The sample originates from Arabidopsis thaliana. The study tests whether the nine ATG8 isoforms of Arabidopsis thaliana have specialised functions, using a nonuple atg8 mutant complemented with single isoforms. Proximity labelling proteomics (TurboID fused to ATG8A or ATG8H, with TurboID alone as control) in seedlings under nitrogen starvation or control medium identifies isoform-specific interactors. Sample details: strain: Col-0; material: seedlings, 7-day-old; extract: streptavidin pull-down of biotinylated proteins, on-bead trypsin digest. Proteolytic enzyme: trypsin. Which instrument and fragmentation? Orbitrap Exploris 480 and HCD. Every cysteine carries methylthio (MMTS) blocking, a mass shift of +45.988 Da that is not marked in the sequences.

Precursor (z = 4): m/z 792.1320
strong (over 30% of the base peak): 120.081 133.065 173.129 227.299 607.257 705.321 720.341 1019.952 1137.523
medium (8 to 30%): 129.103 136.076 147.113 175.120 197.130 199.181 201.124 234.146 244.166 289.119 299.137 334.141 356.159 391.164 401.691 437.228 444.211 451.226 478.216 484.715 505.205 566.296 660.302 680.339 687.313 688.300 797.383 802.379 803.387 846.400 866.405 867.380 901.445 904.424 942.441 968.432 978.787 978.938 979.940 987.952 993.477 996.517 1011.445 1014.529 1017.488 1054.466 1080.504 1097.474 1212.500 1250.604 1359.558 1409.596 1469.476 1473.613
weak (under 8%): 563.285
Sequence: TVNEFNPVIIPSNGPLNFDETM(+15.99)IEDESK
ID confidence: 0.99
PTMs: oxidation on M22
Theoretical neutral mass: 3164.4860 Da
Bond coverage: 18 of 27
Order not shown by the fragments: T1-V2, N3-E4, F5-N6, P11-L16, D25-E26
Fragment ions: 120.081 immonium F, 129.103 y1-H2O, 147.113 y1, 173.129 a2, 197.130 int(PV), 201.124 b2, 234.146 y2, 299.137 int(PSN), 356.159 int(PSNG), 391.164 int(NEF), 444.211 b4, 478.216 y4, 484.715 y8++, 505.205 int(NEFN), 566.296 int(PSNGPL), 607.257 y5, 687.313 b6-H2O, 688.300 b6-NH3, 705.321 b6, 720.341 y6, 802.379 b7, 803.387 y7-CH4SO, 867.380 y7, 901.445 b8, 904.424 y8-CH4SO, 968.432 y8, 987.952 y18-CH4SO++, 996.517 b9-H2O, 1011.445 y18-NH3++, 1014.529 b9, 1019.952 y18++, 1097.474 y9, 1212.500 y10, 1359.558 y11, 1473.613 y12